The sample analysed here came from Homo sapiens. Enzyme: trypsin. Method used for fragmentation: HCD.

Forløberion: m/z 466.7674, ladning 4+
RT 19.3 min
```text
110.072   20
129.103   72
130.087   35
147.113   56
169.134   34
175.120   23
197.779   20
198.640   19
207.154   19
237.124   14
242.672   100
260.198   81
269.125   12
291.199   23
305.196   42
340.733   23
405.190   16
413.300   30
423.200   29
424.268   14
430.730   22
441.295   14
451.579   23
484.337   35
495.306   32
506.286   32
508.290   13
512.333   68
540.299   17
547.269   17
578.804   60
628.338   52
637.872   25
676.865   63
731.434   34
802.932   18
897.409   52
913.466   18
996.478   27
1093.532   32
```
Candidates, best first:
1. KRGVAPVSRPPEQSDLK, 0.99
Modified residues: none
Chemical formula: C80H138N26O25
Calculated monoisotopic mass: 1863.0326 Da
Mass error: +4.2 ppm
Protein match: Transmembrane protein 131-like (TMEM131L, A2VDJ0)
Position in protein: 1222-1238
Measured neutral mass: 1863.040 Da
Stretches of unproven order: K1-V4, S8-R9, P10-E12, Q13-D15
Explained peaks:
ion	m/z
y1-H2O	129.103
y1-NH3	130.087
y1	147.113
y2	260.198
b6 2+	305.196
a4	413.300
b4-NH3	424.268
b4	441.295
y12 3+	451.579
a5	484.337
b5-NH3	495.306
b5	512.333
y10 2+	578.804
y11 2+	628.338
b12 2+	637.872
y12 2+	676.865
b15 2+	802.932
y8	913.466